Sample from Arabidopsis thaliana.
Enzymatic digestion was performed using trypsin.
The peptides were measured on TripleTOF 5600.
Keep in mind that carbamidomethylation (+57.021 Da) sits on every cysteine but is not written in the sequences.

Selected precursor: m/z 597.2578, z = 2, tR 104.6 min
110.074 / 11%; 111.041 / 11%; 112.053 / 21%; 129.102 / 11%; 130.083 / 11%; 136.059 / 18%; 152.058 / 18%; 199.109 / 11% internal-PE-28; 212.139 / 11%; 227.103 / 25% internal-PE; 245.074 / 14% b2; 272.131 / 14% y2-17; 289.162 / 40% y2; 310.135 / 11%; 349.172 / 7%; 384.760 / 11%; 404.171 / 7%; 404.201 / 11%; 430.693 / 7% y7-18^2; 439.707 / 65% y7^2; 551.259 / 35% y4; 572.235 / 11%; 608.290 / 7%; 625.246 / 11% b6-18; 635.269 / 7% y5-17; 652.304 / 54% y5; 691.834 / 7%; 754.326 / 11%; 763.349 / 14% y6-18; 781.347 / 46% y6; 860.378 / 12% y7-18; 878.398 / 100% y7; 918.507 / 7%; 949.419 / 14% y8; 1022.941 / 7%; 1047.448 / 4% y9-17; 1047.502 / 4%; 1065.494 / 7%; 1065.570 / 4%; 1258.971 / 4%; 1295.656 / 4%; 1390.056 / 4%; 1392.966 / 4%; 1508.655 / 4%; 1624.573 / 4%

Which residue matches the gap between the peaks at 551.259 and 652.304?
The separation is 101.045, consistent with threonine (T) at residue mass 101.048.

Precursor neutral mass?
Neutral mass = 2 × (m/z − 1.00728) = 1192.501 Da.

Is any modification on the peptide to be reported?
No modifications to list.

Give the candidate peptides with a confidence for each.
EDAPETFDNR (0.99)

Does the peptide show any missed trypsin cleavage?
No missed cleavages.

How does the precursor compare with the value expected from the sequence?
With a calculated m/z of 597.2571, the error comes to +1.2 ppm.

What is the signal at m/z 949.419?
That peak, m/z 949.419, is y8: the last 8 residues (APETFDNR), charge 1+.